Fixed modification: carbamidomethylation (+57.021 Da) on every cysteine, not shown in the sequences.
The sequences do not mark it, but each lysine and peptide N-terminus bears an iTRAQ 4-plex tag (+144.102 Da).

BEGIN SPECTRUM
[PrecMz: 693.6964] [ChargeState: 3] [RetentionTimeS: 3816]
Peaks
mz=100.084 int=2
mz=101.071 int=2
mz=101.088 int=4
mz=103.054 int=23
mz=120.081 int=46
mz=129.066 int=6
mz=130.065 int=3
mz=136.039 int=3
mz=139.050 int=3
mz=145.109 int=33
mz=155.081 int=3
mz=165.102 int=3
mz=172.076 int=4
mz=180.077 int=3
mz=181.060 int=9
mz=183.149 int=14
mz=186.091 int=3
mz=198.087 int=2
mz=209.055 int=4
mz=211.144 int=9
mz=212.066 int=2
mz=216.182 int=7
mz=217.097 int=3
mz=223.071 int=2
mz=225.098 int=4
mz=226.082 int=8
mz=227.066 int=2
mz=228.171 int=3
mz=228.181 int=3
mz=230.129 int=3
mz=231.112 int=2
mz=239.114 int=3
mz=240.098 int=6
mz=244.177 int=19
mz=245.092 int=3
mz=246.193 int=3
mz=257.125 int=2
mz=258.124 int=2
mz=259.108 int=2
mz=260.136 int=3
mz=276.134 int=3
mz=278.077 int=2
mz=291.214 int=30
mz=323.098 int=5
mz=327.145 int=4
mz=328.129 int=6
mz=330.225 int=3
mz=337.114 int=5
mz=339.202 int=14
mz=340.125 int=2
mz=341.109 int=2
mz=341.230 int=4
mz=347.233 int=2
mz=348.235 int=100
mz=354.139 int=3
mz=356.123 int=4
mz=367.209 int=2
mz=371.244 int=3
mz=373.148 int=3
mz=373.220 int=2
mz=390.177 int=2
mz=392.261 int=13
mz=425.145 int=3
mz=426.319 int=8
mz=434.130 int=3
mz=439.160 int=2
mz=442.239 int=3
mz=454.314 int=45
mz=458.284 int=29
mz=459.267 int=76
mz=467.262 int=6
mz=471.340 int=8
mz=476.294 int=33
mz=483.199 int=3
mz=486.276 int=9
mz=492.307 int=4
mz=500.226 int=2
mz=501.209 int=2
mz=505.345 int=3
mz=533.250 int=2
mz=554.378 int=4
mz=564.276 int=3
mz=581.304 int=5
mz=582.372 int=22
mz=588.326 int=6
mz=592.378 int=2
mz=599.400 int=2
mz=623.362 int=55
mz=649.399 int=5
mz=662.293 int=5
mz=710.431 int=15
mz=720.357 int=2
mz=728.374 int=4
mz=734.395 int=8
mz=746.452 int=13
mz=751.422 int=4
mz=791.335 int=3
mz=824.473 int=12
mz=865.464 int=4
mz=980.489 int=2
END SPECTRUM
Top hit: VPLQQNFQDNQFQGK (confidence 0.99)
Chemical formula: C87[13C]6H143N25[15N]2O27; Calculated monoisotopic mass: 2078.0789 Da; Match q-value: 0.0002; Taxon: Homo sapiens; Residues whose order the peaks leave open: F7-Q8
Peak annotations:
- immonium Q, 101.071
- immonium F, 120.081
- intact tag, 145.109
- int PL-CO, 183.149
- int PL, 211.144
- a1+, 216.182
- b1+, 244.177
- int QQ, 257.125
- int FQ, 276.134
- y1+, 291.214
- y2-H2O+, 330.225
- int PLQ, 339.202
- b2+, 341.230
- y2+, 348.235
- int QNF, 390.177
- a3+, 426.319
- b3+, 454.314
- y3-H2O+, 458.284
- y3-NH3+, 459.267
- int PLQQ, 467.262
- y3+, 476.294
- a4+, 554.378
- int PLQQN, 581.304
- b4+, 582.372
- y4+, 623.362
- b5+, 710.431
- int PLQQNF, 728.374
- y5-NH3+, 734.395
- y5+, 751.422
- b6+, 824.473
- y6+, 865.464
- y7+, 980.489

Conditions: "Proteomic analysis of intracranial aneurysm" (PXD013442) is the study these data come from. Organism(s): Homo sapiens. Experimental condition: material: brain vessel tissue; groups in itraq mix: control and three intracranial aneurysm subgroups (pooled). Protein cleavage by trypsin. Note that the data were acquired on LTQ Orbitrap with HCD fragmentation.